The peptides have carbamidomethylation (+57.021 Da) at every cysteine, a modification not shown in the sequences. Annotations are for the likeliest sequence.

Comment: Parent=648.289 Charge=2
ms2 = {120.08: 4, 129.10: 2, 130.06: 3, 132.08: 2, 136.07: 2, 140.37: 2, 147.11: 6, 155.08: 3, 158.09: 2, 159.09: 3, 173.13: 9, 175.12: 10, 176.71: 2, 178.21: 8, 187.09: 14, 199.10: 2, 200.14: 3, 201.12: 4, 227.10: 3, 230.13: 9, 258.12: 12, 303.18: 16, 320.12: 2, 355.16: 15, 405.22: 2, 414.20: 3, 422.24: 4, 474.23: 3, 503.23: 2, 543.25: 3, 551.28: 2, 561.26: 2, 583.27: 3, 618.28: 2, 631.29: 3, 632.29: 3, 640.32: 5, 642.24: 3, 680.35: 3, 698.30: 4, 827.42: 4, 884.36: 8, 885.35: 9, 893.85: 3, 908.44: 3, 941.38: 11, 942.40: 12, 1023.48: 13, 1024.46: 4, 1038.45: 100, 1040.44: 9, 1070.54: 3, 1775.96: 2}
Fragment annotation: y1 +K = 147.11; y5 = 583.27; y6 +D = 698.30; y7 +W = 884.36; y8 +G = 941.38; y9 +P = 1038.45; b2 +AW = 258.12; y1-H2O = 129.10; a2 = 230.13; internal-PG = 155.08; internal-PGWDAD = 642.24; immonium Y = 136.07; immonium W = 159.09
Possible identities:
1) AWPGWDADSYK (99%)
Backbone bonds with an ion: 6 of 10
Protein: Alpha-ketoglutarate-dependent dioxygenase alkB homolog 4 (LOC113504475, A0A7E5WPD9)
Residues the ladder does not order: A1-W2, A7-Y10

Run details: Organisms in this study: Spodoptera frugiperda and Trichoplusia ni. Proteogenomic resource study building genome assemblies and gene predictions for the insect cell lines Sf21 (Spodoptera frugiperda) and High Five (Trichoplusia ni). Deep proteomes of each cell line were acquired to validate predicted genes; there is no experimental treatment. The peptides result from digestion with trypsin. Fragment m/z values are singly charged equivalents where a charge could be assigned, and as recorded otherwise.